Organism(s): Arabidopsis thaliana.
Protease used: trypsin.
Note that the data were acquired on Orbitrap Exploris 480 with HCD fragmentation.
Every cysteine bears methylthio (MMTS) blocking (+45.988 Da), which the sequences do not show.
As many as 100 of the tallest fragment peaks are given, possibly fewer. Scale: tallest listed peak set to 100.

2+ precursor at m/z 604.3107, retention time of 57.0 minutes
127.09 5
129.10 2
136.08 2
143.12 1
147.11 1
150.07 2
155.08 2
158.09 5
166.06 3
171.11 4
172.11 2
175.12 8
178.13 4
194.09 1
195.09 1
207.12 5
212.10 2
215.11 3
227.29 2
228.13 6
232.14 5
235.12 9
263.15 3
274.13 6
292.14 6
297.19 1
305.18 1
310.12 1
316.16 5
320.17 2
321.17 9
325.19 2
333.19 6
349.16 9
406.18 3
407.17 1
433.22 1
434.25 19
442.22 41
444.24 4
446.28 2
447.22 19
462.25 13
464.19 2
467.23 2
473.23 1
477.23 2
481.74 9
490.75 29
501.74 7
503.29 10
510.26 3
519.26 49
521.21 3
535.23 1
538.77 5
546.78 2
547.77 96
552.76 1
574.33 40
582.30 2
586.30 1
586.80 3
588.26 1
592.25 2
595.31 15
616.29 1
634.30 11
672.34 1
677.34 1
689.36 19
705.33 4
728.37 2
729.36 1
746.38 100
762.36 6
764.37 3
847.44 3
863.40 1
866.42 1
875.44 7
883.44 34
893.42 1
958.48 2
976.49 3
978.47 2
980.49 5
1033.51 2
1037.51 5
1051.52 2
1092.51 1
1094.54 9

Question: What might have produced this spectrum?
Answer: IGGPHGDAGLTGR - confident, 99%

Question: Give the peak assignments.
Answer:
  127.09 internal GP-CO
  143.12 a2
  155.08 internal GP
  158.09 y1-NH3
  171.11 b2
  175.12 y1
  195.09 internal HG
  207.12 internal PH-CO
  212.10 internal GGP
  215.11 y2-NH3
  228.13 b3
  232.14 y2
  235.12 internal PH
  292.14 internal GPH
  297.19 a4
  310.12 internal HGD
  316.16 y3-NH3
  325.19 b4
  333.19 y3
  349.16 internal GGPH
  407.17 internal PHGD
  433.22 y9-H2O^2
  434.25 a5
  442.22 y9^2
  444.24 b5-H2O
  446.28 y4
  462.25 b5
  481.74 y10-H2O^2
  490.75 y10^2
  503.29 y5
  510.26 y11-H2O^2
  535.23 internal PHGDAG
  538.77 y12-H2O^2
  547.77 y12^2
  574.33 y6
  595.31 prec-H2O^2
  616.29 b7-H2O
  634.30 b7
  672.34 y7-NH3
  677.34 a8
  689.36 y7
  705.33 b8
  728.37 y8-H2O
  729.36 y8-NH3
  746.38 y8
  762.36 b9
  847.44 a10
  866.42 y9-NH3
  875.44 b10
  883.44 y9
  958.48 b11-H2O
  976.49 b11
  980.49 y10
  1033.51 b12
  1037.51 y11
  1094.54 y12

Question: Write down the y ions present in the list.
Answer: y1, y2, y3, y4, y5, y6, y7, y8, y9, y10, y11 and y12.

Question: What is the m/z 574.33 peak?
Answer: The peak at m/z 574.33 belongs to y6, i.e. the last 6 residues (AGLTGR), charge 1+.

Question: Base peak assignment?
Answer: The peak at m/z 746.38 comes from y8, that is, the last 8 residues (GDAGLTGR), charge 1+.